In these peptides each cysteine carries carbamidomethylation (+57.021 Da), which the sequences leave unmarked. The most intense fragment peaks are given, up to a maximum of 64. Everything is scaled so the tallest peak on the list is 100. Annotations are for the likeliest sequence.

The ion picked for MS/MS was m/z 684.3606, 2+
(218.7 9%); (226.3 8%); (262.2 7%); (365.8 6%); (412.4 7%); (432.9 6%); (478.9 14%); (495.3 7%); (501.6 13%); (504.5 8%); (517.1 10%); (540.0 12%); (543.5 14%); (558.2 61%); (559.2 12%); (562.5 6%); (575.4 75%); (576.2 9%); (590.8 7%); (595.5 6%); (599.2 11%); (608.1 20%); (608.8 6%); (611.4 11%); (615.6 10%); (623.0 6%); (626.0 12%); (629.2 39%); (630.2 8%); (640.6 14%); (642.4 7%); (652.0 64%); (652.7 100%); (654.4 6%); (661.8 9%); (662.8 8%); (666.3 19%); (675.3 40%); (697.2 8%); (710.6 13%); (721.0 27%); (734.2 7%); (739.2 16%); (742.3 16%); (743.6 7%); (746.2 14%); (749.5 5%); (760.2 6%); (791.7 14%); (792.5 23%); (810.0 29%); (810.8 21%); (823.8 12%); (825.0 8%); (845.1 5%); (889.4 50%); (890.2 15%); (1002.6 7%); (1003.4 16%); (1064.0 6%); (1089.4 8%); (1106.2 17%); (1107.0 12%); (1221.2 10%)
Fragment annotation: y2 = 262.2, y5 = 558.2, y6 = 629.2, y7 = 742.3, y8 = 889.4, y9++ = 501.6, y10++ = 575.4, b5 = 626.0, b6 = 739.2, b11++ = 611.4, b5-H2O = 608.1, b10-NH3 = 1089.4, prec-H2O++ = 675.3, y5 iso1 = 559.2, y6 iso1 = 630.2
Candidate: SMFLM[+15.9949]LAPKADK
Confidence in the match: confident
Modified residues: oxidation on M5 | Theoretical neutral mass: 1366.6989 Da | Precursor error: +5.7 ppm | Backbone bonds with an ion: 8 of 11 | Protein match: Translation initiation factor IF-3 (infC, A0A2T5IQY1) | Protein positions: 156-167 | Species: Trichococcus patagoniensis | Precursor neutral mass: 1366.707 Da

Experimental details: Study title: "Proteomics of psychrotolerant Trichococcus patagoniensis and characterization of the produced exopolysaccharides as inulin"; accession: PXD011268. Species of origin: Trichococcus patagoniensis. Sample conditions: strain: DSM 18806T; material: cells; treatment: growth at 0 °C; extract: French press lysate, in-gel tryptic digest; fraction: gel slice d. enzyme=trypsin. Acquisition: CID on LTQ Orbitrap. Expect fragment mass errors of up to 0.5 m/z.